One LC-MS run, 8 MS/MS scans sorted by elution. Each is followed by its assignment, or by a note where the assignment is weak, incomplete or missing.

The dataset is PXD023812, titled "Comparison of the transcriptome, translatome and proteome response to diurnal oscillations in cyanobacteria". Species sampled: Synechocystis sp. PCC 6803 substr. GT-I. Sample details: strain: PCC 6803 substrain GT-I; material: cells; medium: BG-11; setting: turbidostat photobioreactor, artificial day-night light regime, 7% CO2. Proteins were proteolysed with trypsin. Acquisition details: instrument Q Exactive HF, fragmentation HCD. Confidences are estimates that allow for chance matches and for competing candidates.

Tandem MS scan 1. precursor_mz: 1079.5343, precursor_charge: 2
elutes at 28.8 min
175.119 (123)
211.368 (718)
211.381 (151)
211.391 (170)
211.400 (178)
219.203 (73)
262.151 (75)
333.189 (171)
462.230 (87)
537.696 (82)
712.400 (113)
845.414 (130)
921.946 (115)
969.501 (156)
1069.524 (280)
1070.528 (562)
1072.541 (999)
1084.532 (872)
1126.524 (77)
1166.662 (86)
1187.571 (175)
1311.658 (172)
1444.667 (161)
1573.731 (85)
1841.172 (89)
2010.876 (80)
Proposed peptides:
1. IAERIEQEDINPSQAEASR with an M+2 precursor (confidence 99%)
Peak identities:
175.119 (123) (y1)
211.368 (718) (?)
211.381 (151) (?)
211.391 (170) (?)
211.400 (178) (?)
219.203 (73) (?)
262.151 (75) (y2)
333.189 (171) (y3)
462.230 (87) (y4)
537.696 (82) (?)
712.400 (113) (b6)
845.414 (130) (y8)
921.946 (115) (y16(2+))
969.501 (156) (b8)
1069.524 (280) (precursor-H2O(2+))
1070.528 (562) (?)
1072.541 (999) (y10)
1084.532 (872) (b9)
1126.524 (77) (?)
1166.662 (86) (?)
1187.571 (175) (y11)
1311.658 (172) (b11)
1444.667 (161) (y13)
1573.731 (85) (y14)
1841.172 (89) (?)
2010.876 (80) (?)

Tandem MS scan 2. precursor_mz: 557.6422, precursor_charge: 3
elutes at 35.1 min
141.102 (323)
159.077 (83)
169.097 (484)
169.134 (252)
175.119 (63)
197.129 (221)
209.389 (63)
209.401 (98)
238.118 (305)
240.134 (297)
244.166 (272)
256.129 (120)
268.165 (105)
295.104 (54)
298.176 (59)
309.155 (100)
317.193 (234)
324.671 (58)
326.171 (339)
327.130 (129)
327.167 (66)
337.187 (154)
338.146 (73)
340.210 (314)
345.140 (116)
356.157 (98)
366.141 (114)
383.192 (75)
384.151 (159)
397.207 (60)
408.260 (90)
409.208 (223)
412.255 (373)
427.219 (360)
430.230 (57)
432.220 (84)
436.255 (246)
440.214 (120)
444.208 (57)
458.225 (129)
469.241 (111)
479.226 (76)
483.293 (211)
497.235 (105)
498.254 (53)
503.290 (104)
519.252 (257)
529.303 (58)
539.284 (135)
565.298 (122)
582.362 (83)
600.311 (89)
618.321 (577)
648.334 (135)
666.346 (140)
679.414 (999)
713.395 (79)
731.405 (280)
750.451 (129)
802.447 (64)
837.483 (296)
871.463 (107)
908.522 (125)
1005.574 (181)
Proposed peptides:
1. [Delta:H(2)C(2)]-AAAPVETPASAPVAPAPK (confidence 90%)
Peak identities:
141.102 (323) (a2)
159.077 (83) (int(AS))
169.097 (484) (b2)
169.134 (252) (int(PV-CO))
175.119 (63) (?)
197.129 (221) (int(PV))
209.389 (63) (?)
209.401 (98) (?)
238.118 (305) (int(PAS-H2O))
240.134 (297) (b3)
244.166 (272) (y2)
256.129 (120) (int(PAS))
268.165 (105) (int(APV))
295.104 (54) (?)
298.176 (59) (y3-NH3)
309.155 (100) (?)
317.193 (234) (?)
324.671 (58) (?)
326.171 (339) (int(PVE))
327.130 (129) (?)
327.167 (66) (int(PASA))
337.187 (154) (b4)
338.146 (73) (?)
340.210 (314) (y7(2+))
345.140 (116) (?)
356.157 (98) (?)
366.141 (114) (?)
383.192 (75) (?)
384.151 (159) (?)
397.207 (60) (int(APVE))
408.260 (90) (a5)
409.208 (223) (?)
412.255 (373) (y4)
427.219 (360) (int(PVET))
430.230 (57) (?)
432.220 (84) (?)
436.255 (246) (b5)
440.214 (120) (?)
444.208 (57) (?)
458.225 (129) (?)
469.241 (111) (?)
479.226 (76) (?)
483.293 (211) (y5)
497.235 (105) (?)
498.254 (53) (?)
503.290 (104) (y11(2+))
519.252 (257) (?)
529.303 (58) (?)
539.284 (135) (?)
565.298 (122) (b6)
582.362 (83) (y6)
600.311 (89) (?)
618.321 (577) (?)
648.334 (135) (b7-H2O)
666.346 (140) (b7)
679.414 (999) (y7)
713.395 (79) (?)
731.405 (280) (?)
750.451 (129) (y8)
802.447 (64) (?)
837.483 (296) (y9)
871.463 (107) (?)
908.522 (125) (y10)
1005.574 (181) (y11)

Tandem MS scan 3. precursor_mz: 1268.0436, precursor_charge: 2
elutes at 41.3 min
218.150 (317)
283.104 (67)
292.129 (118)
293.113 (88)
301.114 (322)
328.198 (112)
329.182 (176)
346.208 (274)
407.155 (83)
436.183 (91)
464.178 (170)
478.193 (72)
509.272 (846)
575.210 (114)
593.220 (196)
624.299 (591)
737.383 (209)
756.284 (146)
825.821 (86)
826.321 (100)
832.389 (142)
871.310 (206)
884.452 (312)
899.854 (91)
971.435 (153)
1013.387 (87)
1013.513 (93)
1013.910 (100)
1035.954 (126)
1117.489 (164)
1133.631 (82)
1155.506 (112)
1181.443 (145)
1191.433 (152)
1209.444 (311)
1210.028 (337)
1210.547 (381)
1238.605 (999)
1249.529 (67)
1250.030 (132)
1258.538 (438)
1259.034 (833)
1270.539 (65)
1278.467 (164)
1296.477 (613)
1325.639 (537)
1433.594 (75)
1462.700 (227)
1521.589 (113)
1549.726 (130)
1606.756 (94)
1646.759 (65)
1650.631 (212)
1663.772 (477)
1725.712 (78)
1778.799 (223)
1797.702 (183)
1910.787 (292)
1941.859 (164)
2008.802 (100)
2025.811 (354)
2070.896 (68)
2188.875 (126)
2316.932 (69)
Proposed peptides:
1. N[Deamidated]GQYEYDGGSHSPQEFIDYQAK with an M+1 precursor (confidence 90%)
Peak identities:
218.150 (317) (y2)
283.104 (67) (b3-H2O)
292.129 (118) (int(QY))
293.113 (88) (int(YE))
301.114 (322) (b3)
328.198 (112) (y3-H2O)
329.182 (176) (y3-NH3)
346.208 (274) (y3)
407.155 (83) (int(DYQ))
436.183 (91) (a4)
464.178 (170) (b4)
478.193 (72) (int(GQYE))
509.272 (846) (y4)
575.210 (114) (b5-H2O)
593.220 (196) (b5)
624.299 (591) (y5)
737.383 (209) (y6)
756.284 (146) (b6)
825.821 (86) (b15(2+))
826.321 (100) (b15(2+) 13C)
832.389 (142) (y15(2+))
871.310 (206) (b7)
884.452 (312) (y7)
899.854 (91) (?)
971.435 (153) (y17(2+))
1013.387 (87) (?)
1013.513 (93) (?)
1013.910 (100) (?)
1035.954 (126) (y18(2+))
1117.489 (164) (y19(2+))
1133.631 (82) (?)
1155.506 (112) (?)
1181.443 (145) (a11)
1191.433 (152) (b11-H2O)
1209.444 (311) (b11)
1210.028 (337) (y21(2+))
1210.547 (381) (?)
1238.605 (999) (y10)
1249.529 (67) (?)
1250.030 (132) (?)
1258.538 (438) (precursor-H2O(2+))
1259.034 (833) (precursor-NH3(2+))
1270.539 (65) (?)
1278.467 (164) (b12-H2O)
1296.477 (613) (b12)
1325.639 (537) (y11)
1433.594 (75) (?)
1462.700 (227) (y12)
1521.589 (113) (b14)
1549.726 (130) (y13)
1606.756 (94) (y14)
1646.759 (65) (y15-NH3)
1650.631 (212) (b15)
1663.772 (477) (y15)
1725.712 (78) (?)
1778.799 (223) (y16)
1797.702 (183) (b16)
1910.787 (292) (b17)
1941.859 (164) (y17)
2008.802 (100) (?)
2025.811 (354) (b18)
2070.896 (68) (y18)
2188.875 (126) (b19)
2316.932 (69) (b20)

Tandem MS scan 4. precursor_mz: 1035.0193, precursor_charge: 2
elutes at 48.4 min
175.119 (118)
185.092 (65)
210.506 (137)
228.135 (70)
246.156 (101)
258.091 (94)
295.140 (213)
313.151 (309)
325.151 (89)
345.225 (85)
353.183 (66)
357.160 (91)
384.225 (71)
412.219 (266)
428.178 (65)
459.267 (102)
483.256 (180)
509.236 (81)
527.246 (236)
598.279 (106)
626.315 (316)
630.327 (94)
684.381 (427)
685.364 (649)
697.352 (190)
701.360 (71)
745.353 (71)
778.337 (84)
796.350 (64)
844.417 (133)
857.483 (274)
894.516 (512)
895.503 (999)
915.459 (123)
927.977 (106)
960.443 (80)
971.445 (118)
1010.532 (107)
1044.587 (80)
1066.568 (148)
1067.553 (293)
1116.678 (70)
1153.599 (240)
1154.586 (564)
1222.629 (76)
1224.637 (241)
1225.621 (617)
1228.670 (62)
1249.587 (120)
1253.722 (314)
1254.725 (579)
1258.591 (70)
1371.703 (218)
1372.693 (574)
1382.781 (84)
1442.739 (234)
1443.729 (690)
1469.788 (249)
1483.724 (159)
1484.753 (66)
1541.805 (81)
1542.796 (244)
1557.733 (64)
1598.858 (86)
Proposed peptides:
1. VDPSQVAFASGDPIPQ[Deamidated]NVAR (confidence 60%)
2. VDPSQVAFASGDPIPQN[Deamidated]VAR (confidence 35%)
Same sequence; the site is what is uncertain.
Peak identities (first sequence):
175.119 (118) (y1)
185.092 (65) (int(PS))
210.506 (137) (?)
228.135 (70) (int(QV))
246.156 (101) (y2)
258.091 (94) (?)
295.140 (213) (int(PSQ-H2O))
313.151 (309) (int(PSQ))
325.151 (89) (?)
345.225 (85) (y3)
353.183 (66) (?)
357.160 (91) (?)
384.225 (71) (?)
412.219 (266) (int(PSQV))
428.178 (65) (int(DPSQ))
459.267 (102) (y4)
483.256 (180) (int(PSQVA))
509.236 (81) (b5-H2O)
527.246 (236) (b5)
598.279 (106) (?)
626.315 (316) (b6)
630.327 (94) (int(PSQVAF))
684.381 (427) (?)
685.364 (649) (y6)
697.352 (190) (b7)
701.360 (71) (?)
745.353 (71) (?)
778.337 (84) (?)
796.350 (64) (?)
844.417 (133) (b8)
857.483 (274) (?)
894.516 (512) (?)
895.503 (999) (y8)
915.459 (123) (b9)
927.977 (106) (y18(2+))
960.443 (80) (?)
971.445 (118) (?)
1010.532 (107) (y9)
1044.587 (80) (?)
1066.568 (148) (?)
1067.553 (293) (y10)
1116.678 (70) (?)
1153.599 (240) (?)
1154.586 (564) (y11)
1222.629 (76) (?)
1224.637 (241) (?)
1225.621 (617) (y12)
1228.670 (62) (?)
1249.587 (120) (?)
1253.722 (314) (?)
1254.725 (579) (?)
1258.591 (70) (?)
1371.703 (218) (?)
1372.693 (574) (y13)
1382.781 (84) (?)
1442.739 (234) (?)
1443.729 (690) (y14)
1469.788 (249) (?)
1483.724 (159) (?)
1484.753 (66) (?)
1541.805 (81) (?)
1542.796 (244) (y15)
1557.733 (64) (?)
1598.858 (86) (?)

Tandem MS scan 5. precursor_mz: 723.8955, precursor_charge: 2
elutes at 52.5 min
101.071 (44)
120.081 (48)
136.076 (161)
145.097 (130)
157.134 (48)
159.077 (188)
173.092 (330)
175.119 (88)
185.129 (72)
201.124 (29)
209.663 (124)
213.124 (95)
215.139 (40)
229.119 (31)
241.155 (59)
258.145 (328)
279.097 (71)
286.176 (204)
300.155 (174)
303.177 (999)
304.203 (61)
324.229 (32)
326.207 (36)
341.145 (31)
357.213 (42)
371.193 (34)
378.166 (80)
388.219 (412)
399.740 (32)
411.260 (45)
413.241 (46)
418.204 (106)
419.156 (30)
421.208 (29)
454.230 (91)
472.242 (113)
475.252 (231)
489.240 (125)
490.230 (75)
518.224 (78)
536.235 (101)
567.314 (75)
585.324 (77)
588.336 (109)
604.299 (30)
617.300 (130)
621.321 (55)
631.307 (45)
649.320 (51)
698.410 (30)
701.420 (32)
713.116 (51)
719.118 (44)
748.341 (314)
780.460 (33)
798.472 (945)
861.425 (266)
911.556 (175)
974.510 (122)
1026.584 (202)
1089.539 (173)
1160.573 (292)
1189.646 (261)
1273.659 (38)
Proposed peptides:
1. TGVYDLPILSPGSK (confidence 99%)
Peak identities:
101.071 (44) (?)
120.081 (48) (?)
136.076 (161) (Imm-Y)
145.097 (130) (?)
157.134 (48) (?)
159.077 (188) (b2)
173.092 (330) (?)
175.119 (88) (?)
185.129 (72) (?)
201.124 (29) (?)
209.663 (124) (?)
213.124 (95) (?)
215.139 (40) (?)
229.119 (31) (?)
241.155 (59) (?)
258.145 (328) (b3)
279.097 (71) (?)
286.176 (204) (?)
300.155 (174) (?)
303.177 (999) (?)
304.203 (61) (?)
324.229 (32) (int(LPI))
326.207 (36) (?)
341.145 (31) (?)
357.213 (42) (?)
371.193 (34) (y4-NH3)
378.166 (80) (int(VYD))
388.219 (412) (y4)
399.740 (32) (y8(2+))
411.260 (45) (int(PILS))
413.241 (46) (?)
418.204 (106) (?)
419.156 (30) (?)
421.208 (29) (b4)
454.230 (91) (?)
472.242 (113) (?)
475.252 (231) (y5)
489.240 (125) (?)
490.230 (75) (?)
518.224 (78) (b5-H2O)
536.235 (101) (b5)
567.314 (75) (?)
585.324 (77) (?)
588.336 (109) (y6)
604.299 (30) (?)
617.300 (130) (?)
621.321 (55) (a6)
631.307 (45) (b6-H2O)
649.320 (51) (b6)
698.410 (30) (?)
701.420 (32) (y7)
713.116 (51) (?)
719.118 (44) (?)
748.341 (314) (?)
780.460 (33) (y8-H2O)
798.472 (945) (y8)
861.425 (266) (?)
911.556 (175) (y9)
974.510 (122) (?)
1026.584 (202) (y10)
1089.539 (173) (?)
1160.573 (292) (?)
1189.646 (261) (y11)
1273.659 (38) (?)

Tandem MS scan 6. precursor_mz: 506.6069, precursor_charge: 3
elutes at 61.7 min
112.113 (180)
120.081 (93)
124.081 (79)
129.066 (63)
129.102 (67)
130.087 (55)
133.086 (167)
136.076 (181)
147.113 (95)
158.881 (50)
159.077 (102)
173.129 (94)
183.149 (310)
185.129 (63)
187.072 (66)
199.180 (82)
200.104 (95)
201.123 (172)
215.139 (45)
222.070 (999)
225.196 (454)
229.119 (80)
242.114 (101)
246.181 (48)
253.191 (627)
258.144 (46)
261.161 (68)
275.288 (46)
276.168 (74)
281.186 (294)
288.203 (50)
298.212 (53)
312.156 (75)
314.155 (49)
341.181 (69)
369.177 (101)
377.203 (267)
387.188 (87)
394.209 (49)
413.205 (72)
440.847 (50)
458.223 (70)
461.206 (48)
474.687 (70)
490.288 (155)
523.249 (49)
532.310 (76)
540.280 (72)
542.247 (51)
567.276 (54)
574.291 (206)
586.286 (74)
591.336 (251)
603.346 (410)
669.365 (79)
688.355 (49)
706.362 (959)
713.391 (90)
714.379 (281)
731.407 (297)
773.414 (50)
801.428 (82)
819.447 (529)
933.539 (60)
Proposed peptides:
1. AS[Formyl]TVAQIIDTLTEK (confidence 40%)
2. AST[Formyl]VAQIIDTLTEK (confidence 20%)
3. [Formyl]-ASTVAQIIDTLTEK (confidence 15%)
4. other (confidence 25%)
Same sequence; the site is what is uncertain.
Peak identities (first sequence):
112.113 (180) (?)
120.081 (93) (?)
124.081 (79) (?)
129.066 (63) (?)
129.102 (67) (y1-H2O)
130.087 (55) (y1-NH3)
133.086 (167) (?)
136.076 (181) (?)
147.113 (95) (y1)
158.881 (50) (?)
159.077 (102) (a2)
173.129 (94) (?)
183.149 (310) (?)
185.129 (63) (?)
187.072 (66) (b2)
199.180 (82) (?)
200.104 (95) (?)
201.123 (172) (?)
215.139 (45) (?)
222.070 (999) (?)
225.196 (454) (?)
229.119 (80) (?)
242.114 (101) (?)
246.181 (48) (?)
253.191 (627) (?)
258.144 (46) (y2-H2O)
261.161 (68) (?)
275.288 (46) (?)
276.168 (74) (?)
281.186 (294) (?)
288.203 (50) (?)
298.212 (53) (?)
312.156 (75) (?)
314.155 (49) (?)
341.181 (69) (?)
369.177 (101) (b4-H2O)
377.203 (267) (y3)
387.188 (87) (b4)
394.209 (49) (?)
413.205 (72) (?)
440.847 (50) (?)
458.223 (70) (b5)
461.206 (48) (?)
474.687 (70) (?)
490.288 (155) (y4)
523.249 (49) (?)
532.310 (76) (?)
540.280 (72) (?)
542.247 (51) (?)
567.276 (54) (?)
574.291 (206) (?)
586.286 (74) (b6)
591.336 (251) (y5)
603.346 (410) (?)
669.365 (79) (?)
688.355 (49) (y6-H2O)
706.362 (959) (y6)
713.391 (90) (?)
714.379 (281) (?)
731.407 (297) (?)
773.414 (50) (?)
801.428 (82) (?)
819.447 (529) (y7)
933.539 (60) (?)

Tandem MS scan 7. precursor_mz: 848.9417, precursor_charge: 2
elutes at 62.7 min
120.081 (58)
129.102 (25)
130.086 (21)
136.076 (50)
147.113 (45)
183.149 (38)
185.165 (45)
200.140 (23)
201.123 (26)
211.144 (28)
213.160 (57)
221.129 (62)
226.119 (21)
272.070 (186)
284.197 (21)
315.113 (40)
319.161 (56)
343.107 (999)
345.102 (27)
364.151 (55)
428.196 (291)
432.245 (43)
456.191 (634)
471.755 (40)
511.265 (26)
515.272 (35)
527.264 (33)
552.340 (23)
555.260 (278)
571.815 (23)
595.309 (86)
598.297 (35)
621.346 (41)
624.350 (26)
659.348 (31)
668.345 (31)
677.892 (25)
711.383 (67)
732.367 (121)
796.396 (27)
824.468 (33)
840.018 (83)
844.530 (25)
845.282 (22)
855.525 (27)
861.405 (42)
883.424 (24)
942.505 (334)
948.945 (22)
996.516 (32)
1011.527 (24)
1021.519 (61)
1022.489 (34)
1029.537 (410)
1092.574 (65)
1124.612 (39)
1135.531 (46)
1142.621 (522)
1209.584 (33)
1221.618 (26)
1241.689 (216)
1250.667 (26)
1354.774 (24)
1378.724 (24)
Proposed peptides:
1. C[Carbamidomethyl]Q[Ammonia-loss]ALVLSPLHYLGDK (confidence 75%)
2. other (confidence 25%)
Peak identities:
120.081 (58) (?)
129.102 (25) (y1-H2O)
130.086 (21) (y1-NH3)
136.076 (50) (Imm-Y)
147.113 (45) (y1)
183.149 (38) (int(PL-CO))
185.165 (45) (int(LV-CO))
200.140 (23) (?)
201.123 (26) (int(LS))
211.144 (28) (int(PL))
213.160 (57) (int(LV))
221.129 (62) (?)
226.119 (21) (?)
272.070 (186) (b2)
284.197 (21) (int(ALV))
315.113 (40) (a3)
319.161 (56) (y3)
343.107 (999) (b3)
345.102 (27) (?)
364.151 (55) (?)
428.196 (291) (a4)
432.245 (43) (y4)
456.191 (634) (b4)
471.755 (40) (y8(2+))
511.265 (26) (int(PLHY))
515.272 (35) (y9(2+))
527.264 (33) (a5)
552.340 (23) (?)
555.260 (278) (b5)
571.815 (23) (y10(2+))
595.309 (86) (y5)
598.297 (35) (?)
621.346 (41) (y11(2+))
624.350 (26) (int(PLHYL))
659.348 (31) (?)
668.345 (31) (b6)
677.892 (25) (y12(2+))
711.383 (67) (?)
732.367 (121) (y6)
796.396 (27) (?)
824.468 (33) (?)
840.018 (83) (?)
844.530 (25) (?)
845.282 (22) (?)
855.525 (27) (?)
861.405 (42) (?)
883.424 (24) (?)
942.505 (334) (y8)
948.945 (22) (?)
996.516 (32) (?)
1011.527 (24) (y9-H2O)
1021.519 (61) (?)
1022.489 (34) (?)
1029.537 (410) (y9)
1092.574 (65) (?)
1124.612 (39) (y10-H2O)
1135.531 (46) (?)
1142.621 (522) (y10)
1209.584 (33) (?)
1221.618 (26) (?)
1241.689 (216) (y11)
1250.667 (26) (?)
1354.774 (24) (y12)
1378.724 (24) (b12)

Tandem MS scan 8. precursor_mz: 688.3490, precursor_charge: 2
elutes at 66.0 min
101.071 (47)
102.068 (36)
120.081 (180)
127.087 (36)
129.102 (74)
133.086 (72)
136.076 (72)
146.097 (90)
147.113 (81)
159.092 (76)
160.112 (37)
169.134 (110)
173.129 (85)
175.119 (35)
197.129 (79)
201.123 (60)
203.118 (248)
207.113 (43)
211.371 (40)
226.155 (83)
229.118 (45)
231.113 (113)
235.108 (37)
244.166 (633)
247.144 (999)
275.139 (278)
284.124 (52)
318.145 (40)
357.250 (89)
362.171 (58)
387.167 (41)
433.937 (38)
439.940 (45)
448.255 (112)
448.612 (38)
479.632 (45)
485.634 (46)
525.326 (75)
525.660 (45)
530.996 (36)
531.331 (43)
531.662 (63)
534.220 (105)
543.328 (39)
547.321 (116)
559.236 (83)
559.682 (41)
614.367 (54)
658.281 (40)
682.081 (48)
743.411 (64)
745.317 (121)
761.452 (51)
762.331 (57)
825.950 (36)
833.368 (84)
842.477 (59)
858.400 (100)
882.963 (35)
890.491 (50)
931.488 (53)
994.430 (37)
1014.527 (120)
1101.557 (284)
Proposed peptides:
1. [Delta:H(2)C(2)]-TFSGDVEAWIPK (confidence 85%)
2. other (confidence 15%)
Peak identities:
101.071 (47) (?)
102.068 (36) (?)
120.081 (180) (Imm-F)
127.087 (36) (?)
129.102 (74) (y1-H2O)
133.086 (72) (?)
136.076 (72) (?)
146.097 (90) (?)
147.113 (81) (y1)
159.092 (76) (Imm-W)
160.112 (37) (?)
169.134 (110) (?)
173.129 (85) (?)
175.119 (35) (?)
197.129 (79) (?)
201.123 (60) (int(VE-CO))
203.118 (248) (?)
207.113 (43) (int(FS-CO))
211.371 (40) (?)
226.155 (83) (y2-H2O)
229.118 (45) (int(VE))
231.113 (113) (?)
235.108 (37) (int(FS))
244.166 (633) (y2)
247.144 (999) (a2)
275.139 (278) (b2)
284.124 (52) (?)
318.145 (40) (?)
357.250 (89) (y3)
362.171 (58) (b3)
387.167 (41) (int(EAW))
433.937 (38) (?)
439.940 (45) (?)
448.255 (112) (?)
448.612 (38) (?)
479.632 (45) (?)
485.634 (46) (?)
525.326 (75) (?)
525.660 (45) (?)
530.996 (36) (?)
531.331 (43) (?)
531.662 (63) (?)
534.220 (105) (b5)
543.328 (39) (y4)
547.321 (116) (?)
559.236 (83) (?)
559.682 (41) (?)
614.367 (54) (y5)
658.281 (40) (?)
682.081 (48) (?)
743.411 (64) (y6)
745.317 (121) (?)
761.452 (51) (?)
762.331 (57) (b7)
825.950 (36) (?)
833.368 (84) (b8)
842.477 (59) (y7)
858.400 (100) (?)
882.963 (35) (?)
890.491 (50) (?)
931.488 (53) (?)
994.430 (37) (?)
1014.527 (120) (y9)
1101.557 (284) (y10)